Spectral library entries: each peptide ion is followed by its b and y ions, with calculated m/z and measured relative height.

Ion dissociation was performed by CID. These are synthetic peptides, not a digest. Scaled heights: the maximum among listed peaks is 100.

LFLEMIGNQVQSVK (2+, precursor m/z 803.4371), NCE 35
246.181 = 1 <y2>
261.160 = 3 <b2>
333.213 = 16 <y3>
374.244 = 5 <b3>
430.235 = 1 <y8 2+>
461.272 = 18 <y4>
503.286 = 8 <b4>
552.298 = 1 <y10 2+>
560.340 = 15 <y5>
634.327 = 20 <b5>
673.361 = 15 <y12 2+>
688.399 = 7 <y6>
747.411 = 50 <b6>
804.432 = 1 <b7>
859.463 = 100 <y8>
918.475 = 3 <b8>
972.547 = 31 <y9>
1046.534 = 9 <b9>
1103.588 = 18 <y10>
1145.602 = 19 <b10>
1232.630 = 9 <y11>
1273.661 = 23 <b11>
1345.714 = 3 <y12>
1360.693 = 4 <b12>
1459.761 = 18 <b13>

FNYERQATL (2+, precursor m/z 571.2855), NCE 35
233.150 = 46 <y2>
262.119 = 45 <b2>
304.187 = 4 <y3>
359.198 = 1 <y6 2+>
419.696 = 2 <b6 2+>
425.182 = 15 <b3>
432.245 = 13 <y4>
440.730 = 9 <y7 2+>
455.214 = 9 <b7 2+>
497.751 = 14 <y8 2+>
505.738 = 100 <b8 2+>
554.225 = 64 <b4>
588.346 = 25 <y5>
710.326 = 9 <b5>
717.389 = 31 <y6>
838.384 = 17 <b6>
880.452 = 76 <y7>
909.421 = 91 <b7>
994.495 = 5 <y8>
1010.469 = 11 <b8>

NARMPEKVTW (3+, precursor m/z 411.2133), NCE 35
171.598 = 5 <b3 2+>
186.087 = 11 <b2>
205.097 = 39 <y1>
237.118 = 6 <b4 2+>
267.158 = 2 <y4 2+>
306.145 = 7 <y2>
342.188 = 22 <b3>
350.166 = 14 <b6 2+>
380.205 = 38 <y6 2+>
405.213 = 61 <y3>
414.213 = 1 <b7 2+>
445.726 = 4 <y7 2+>
463.747 = 8 <b8 2+>
473.229 = 20 <b4>
514.271 = 94 <b9 2+>
523.776 = 100 <y8 2+>
533.308 = 16 <y4>
559.295 = 87 <y9 2+>
570.282 = 1 <b5>
662.351 = 6 <y5>
699.324 = 1 <b6>
759.404 = 22 <y6>
827.419 = 1 <b7>
890.444 = 1 <y7>

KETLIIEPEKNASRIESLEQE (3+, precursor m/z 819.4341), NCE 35
258.145 = 7 <b2>
276.119 = 4 <y2>
293.184 = 1 <b5 2+>
349.726 = 1 <b6 2+>
359.193 = 1 <b3>
405.162 = 2 <y3>
414.247 = 1 <b7 2+>
472.277 = 1 <b4>
502.256 = 1 <y8 2+>
518.246 = 1 <y4>
527.295 = 1 <b9 2+>
585.361 = 5 <b5>
591.342 = 1 <b10 2+>
605.278 = 4 <y5>
638.312 = 1 <y11 2+>
648.364 = 1 <b11 2+>
683.882 = 2 <b12 2+>
698.445 = 6 <b6>
702.360 = 5 <y12 2+>
734.320 = 6 <y6>
766.881 = 1 <y13 2+>
805.449 = 4 <b14 2+>
827.487 = 7 <b7>
847.404 = 1 <y7>
861.991 = 4 <b15 2+>
879.929 = 5 <y15 2+>
924.540 = 1 <b8>
926.512 = 33 <b16 2+>
936.471 = 13 <y16 2+>
970.028 = 8 <b17 2+>
993.013 = 9 <y17 2+>
1003.505 = 1 <y8>
1026.570 = 48 <b18 2+>
1049.555 = 5 <y18 2+>
1053.583 = 4 <b9>
1090.537 = 4 <y9>
1091.092 = 100 <b19 2+>
1100.079 = 23 <y19 2+>
1155.121 = 28 <b20 2+>
1161.575 = 2 <y10>
1164.600 = 33 <y20 2+>
1181.678 = 1 <b10>
1275.618 = 2 <y11>
1295.721 = 1 <b11>
1366.758 = 1 <b12>
1403.713 = 1 <y12>
1453.790 = 1 <b13>
1532.755 = 1 <y13>
1609.891 = 1 <b14>
1629.808 = 1 <y14>
1722.975 = 1 <b15>
1758.850 = 1 <y15>
1871.935 = 1 <y16>

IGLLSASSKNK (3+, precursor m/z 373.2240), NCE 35
131.081 = 1 <y2 2+>
147.113 = 1 <y1>
171.113 = 4 <b2>
195.129 = 1 <y3 2+>
261.156 = 1 <y2>
282.161 = 1 <y5 2+>
284.197 = 2 <b3>
317.680 = 1 <y6 2+>
361.196 = 7 <y7 2+>
389.251 = 1 <y3>
397.281 = 1 <b4>
417.738 = 15 <y8 2+>
429.258 = 1 <b9 2+>
474.280 = 34 <y9 2+>
476.283 = 1 <y4>
484.313 = 1 <b5>
486.280 = 1 <b10 2+>
502.790 = 100 <y10 2+>
555.350 = 1 <b6>
563.315 = 1 <y5>
634.352 = 1 <y6>
642.382 = 1 <b7>
721.384 = 1 <y7>
729.414 = 1 <b8>
834.468 = 1 <y8>
857.509 = 1 <b9>

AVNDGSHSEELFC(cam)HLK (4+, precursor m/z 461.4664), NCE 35
147.113 = 1 <y1>
171.113 = 4 <b2>
199.132 = 1 <y3 2+>
235.456 = 1 <y5 3+>
260.197 = 1 <y2>
273.151 = 1 <y6 3+>
279.147 = 1 <y4 2+>
285.156 = 1 <b3>
316.165 = 1 <y7 3+>
341.151 = 1 <b7 2+>
352.681 = 1 <y5 2+>
359.180 = 1 <y8 3+>
384.667 = 1 <b8 2+>
397.256 = 1 <y3>
400.183 = 1 <b4>
409.223 = 1 <y6 2+>
433.877 = 1 <y10 3+>
449.188 = 1 <b9 2+>
462.887 = 1 <y11 3+>
473.744 = 1 <y7 2+>
481.894 = 5 <y12 3+>
513.710 = 1 <b10 2+>
520.237 = 5 <y13 3+>
557.286 = 1 <y4>
558.251 = 100 <y14 3+>
566.251 = 1 <b15 3+>
570.252 = 1 <b11 2+>
581.782 = 1 <y9 2+>
591.274 = 4 <y15 3+>
650.311 = 1 <y10 2+>
681.295 = 1 <b7>
693.827 = 1 <y11 2+>
704.355 = 1 <y5>
722.338 = 4 <y12 2+>
723.801 = 2 <b13 2+>
768.327 = 1 <b8>
779.851 = 1 <y13 2+>
792.331 = 1 <b14 2+>
817.439 = 1 <y6>
897.370 = 1 <b9>
946.482 = 1 <y7>
1026.412 = 1 <b10>

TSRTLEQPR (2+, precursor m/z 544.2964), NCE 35
175.119 = 28 <y1>
189.087 = 4 <b2>
265.140 = 3 <y4 2+>
272.172 = 27 <y2>
280.164 = 1 <b5 2+>
345.188 = 14 <b3>
400.230 = 96 <y3>
408.714 = 2 <b7 2+>
446.236 = 6 <b4>
450.257 = 16 <y7 2+>
457.241 = 17 <b8 2+>
493.773 = 18 <y8 2+>
529.273 = 42 <y4>
559.320 = 9 <b5>
642.357 = 21 <y5>
688.362 = 100 <b6>
743.405 = 60 <y6>
816.421 = 66 <b7>
899.506 = 1 <y7>
913.474 = 24 <b8>
986.538 = 1 <y8>

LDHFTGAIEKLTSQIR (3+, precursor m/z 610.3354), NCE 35
175.119 = 2 <y1>
229.118 = 3 <b2>
252.150 = 1 <y4 2+>
257.126 = 3 <b4 2+>
288.203 = 4 <y2>
307.650 = 1 <b5 2+>
336.161 = 1 <b6 2+>
359.216 = 4 <y6 2+>
366.177 = 16 <b3>
416.262 = 6 <y3>
423.264 = 15 <y7 2+>
428.222 = 4 <b8 2+>
487.785 = 9 <y8 2+>
492.743 = 5 <b9 2+>
503.294 = 31 <y4>
513.246 = 11 <b4>
544.327 = 11 <y9 2+>
579.846 = 14 <y10 2+>
604.341 = 100 <y5>
608.356 = 1 <y11 2+>
613.332 = 1 <b11 2+>
614.293 = 3 <b5>
658.880 = 61 <y12 2+>
663.856 = 10 <b12 2+>
671.315 = 6 <b6>
707.372 = 6 <b13 2+>
717.425 = 71 <y6>
732.414 = 54 <y13 2+>
742.352 = 17 <b7>
771.402 = 8 <b14 2+>
800.944 = 36 <y14 2+>
827.944 = 9 <b15 2+>
845.520 = 20 <y7>
855.436 = 26 <b8>
858.457 = 11 <y15 2+>
974.563 = 11 <y8>
984.479 = 22 <b9>
1087.647 = 1 <y9>
1112.573 = 3 <b10>
1215.706 = 1 <y11>
1316.753 = 1 <y12>
1326.705 = 1 <b12>

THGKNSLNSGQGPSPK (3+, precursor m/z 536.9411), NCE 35
166.102 = 1 <y3 2+>
212.619 = 1 <b4 2+>
239.114 = 17 <b2>
243.140 = 1 <y5 2+>
244.166 = 6 <y2>
269.640 = 1 <b5 2+>
296.135 = 1 <b3>
307.169 = 1 <y6 2+>
313.156 = 1 <b6 2+>
331.198 = 1 <y3>
335.680 = 1 <y7 2+>
369.698 = 6 <b7 2+>
424.230 = 2 <b4>
426.720 = 2 <b8 2+>
428.250 = 2 <y4>
436.217 = 2 <y9 2+>
470.236 = 3 <b9 2+>
485.272 = 9 <y5>
492.759 = 1 <y10 2+>
498.746 = 3 <b10 2+>
562.776 = 3 <b11 2+>
591.286 = 2 <b12 2+>
593.297 = 1 <y12 2+>
613.330 = 3 <y6>
625.305 = 1 <b6>
639.813 = 1 <b13 2+>
657.344 = 3 <y13 2+>
670.352 = 12 <y7>
683.329 = 14 <b14 2+>
685.855 = 100 <y14 2+>
731.855 = 3 <b15 2+>
738.389 = 5 <b7>
754.384 = 1 <y15 2+>
757.384 = 21 <y8>
852.432 = 1 <b8>
871.427 = 17 <y9>
939.464 = 1 <b9>
984.511 = 1 <y10>
996.486 = 1 <b10>
1071.543 = 1 <y11>
1124.544 = 1 <b11>
1181.566 = 1 <b12>
1185.586 = 1 <y12>

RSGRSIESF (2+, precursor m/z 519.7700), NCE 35
166.086 = 11 <y1>
229.135 = 9 <b4 2+>
244.140 = 2 <b2>
253.118 = 16 <y2>
272.651 = 10 <b5 2+>
301.162 = 2 <b3>
329.193 = 7 <b6 2+>
369.693 = 1 <y6 2+>
382.161 = 1 <y3>
393.714 = 100 <b7 2+>
398.203 = 3 <y7 2+>
437.230 = 29 <b8 2+>
457.263 = 4 <b4>
544.295 = 1 <b5>
582.277 = 1 <y5>
657.379 = 1 <b6>
738.378 = 1 <y6>
786.422 = 1 <b7>
795.400 = 8 <y7>
873.454 = 1 <b8>
882.432 = 18 <y8>

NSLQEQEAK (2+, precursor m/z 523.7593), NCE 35
202.082 = 20 <b2>
218.150 = 12 <y2>
238.129 = 2 <y4 2+>
315.166 = 44 <b3>
347.193 = 14 <y3>
366.680 = 5 <y6 2+>
423.222 = 23 <y7 2+>
443.225 = 12 <b4>
466.738 = 27 <y8 2+>
475.251 = 20 <y4>
572.267 = 10 <b5>
604.294 = 49 <y5>
700.326 = 8 <b6>
732.352 = 100 <y6>
829.369 = 11 <b7>
845.436 = 59 <y7>
900.406 = 10 <b8>
932.468 = 3 <y8>

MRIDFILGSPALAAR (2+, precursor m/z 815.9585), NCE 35
246.156 = 1 <y2>
288.149 = 6 <b2>
317.193 = 1 <y3>
343.203 = 1 <y7 2+>
401.233 = 3 <b3>
428.256 = 2 <y9 2+>
430.277 = 1 <y4>
445.252 = 2 <b7 2+>
484.798 = 1 <y10 2+>
501.314 = 1 <y5>
516.260 = 61 <b4>
517.279 = 12 <b9 2+>
598.367 = 10 <y6>
601.324 = 3 <b11 2+>
615.846 = 1 <y12 2+>
657.866 = 1 <b12 2+>
663.328 = 9 <b5>
672.388 = 1 <y13 2+>
685.399 = 6 <y7>
693.384 = 1 <b13 2+>
728.903 = 2 <b14 2+>
742.421 = 34 <y8>
750.438 = 4 <y14 2+>
776.412 = 8 <b6>
855.505 = 28 <y9>
889.496 = 11 <b7>
946.518 = 5 <b8>
968.589 = 16 <y10>
1033.550 = 10 <b9>
1115.657 = 100 <y11>
1130.603 = 1 <b10>
1201.640 = 5 <b11>
1230.684 = 10 <y12>
1314.724 = 6 <b12>
1343.768 = 13 <y13>
1385.761 = 4 <b13>
1456.798 = 11 <b14>